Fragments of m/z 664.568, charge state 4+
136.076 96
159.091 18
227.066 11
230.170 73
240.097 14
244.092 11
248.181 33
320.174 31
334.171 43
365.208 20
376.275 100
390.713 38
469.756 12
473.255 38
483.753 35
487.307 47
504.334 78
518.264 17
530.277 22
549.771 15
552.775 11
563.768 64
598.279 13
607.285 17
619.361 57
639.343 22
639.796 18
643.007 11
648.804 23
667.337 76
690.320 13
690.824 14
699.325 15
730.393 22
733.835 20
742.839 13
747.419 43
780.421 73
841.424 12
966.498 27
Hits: {"(tmt)-QDGHLWC(cam)STTSNYEQDQK(tmt)": 0.99}
PTMs: a TMT 6/10/11-plex tag on the N-terminus, carbamidomethylation on C7 and a TMT 6/10/11-plex tag on K18; Molecular formula: C107[13C]8H173N29[15N]2O39S; Calculated monoisotopic mass: 2654.2437 Da; Explained intensity: 82%; Bond coverage: 11 of 17; Neutral mass: 2654.243 Da; Order taken from the database: Q1-D2, T9-E14
Identified fragments:
136.076 96 immonium Y
159.091 18 immonium W
227.066 11 ?
230.170 73 tag ion
240.097 14 ?
244.092 11 internal QD
248.181 33 ?
320.174 31 ?
334.171 43 b4^2+
365.208 20 y4-H2O^2+
376.275 100 y1
390.713 38 b5^2+
469.756 12 ?
473.255 38 b2
483.753 35 b6^2+
487.307 47 y2-NH3
504.334 78 y2
518.264 17 ?
530.277 22 b3
549.771 15 ?
552.775 11 ?
563.768 64 b7^2+
598.279 13 b8-H2O^2+
607.285 17 b8^2+
619.361 57 y3
639.343 22 a4
639.796 18 ?
643.007 11 ?
648.804 23 b9-H2O^2+
667.337 76 b4
690.320 13 ?
690.824 14 ?
699.325 15 b10-H2O^2+
730.393 22 y4-NH3
733.835 20 ?
742.839 13 b11-H2O^2+
747.419 43 y4
780.421 73 b5
841.424 12 ?
966.498 27 b6

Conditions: The sample material stems from Homo sapiens. Sample conditions: material: lung tissue; clinical group: never-smoker lung adenocarcinoma without EGFR or ALK alteration; extract: tryptic peptides, high-pH reversed-phase fraction, global proteome; fraction: 2. Protein cleavage by trypsin. MS instrument: Q Exactive | fragmentation: HCD.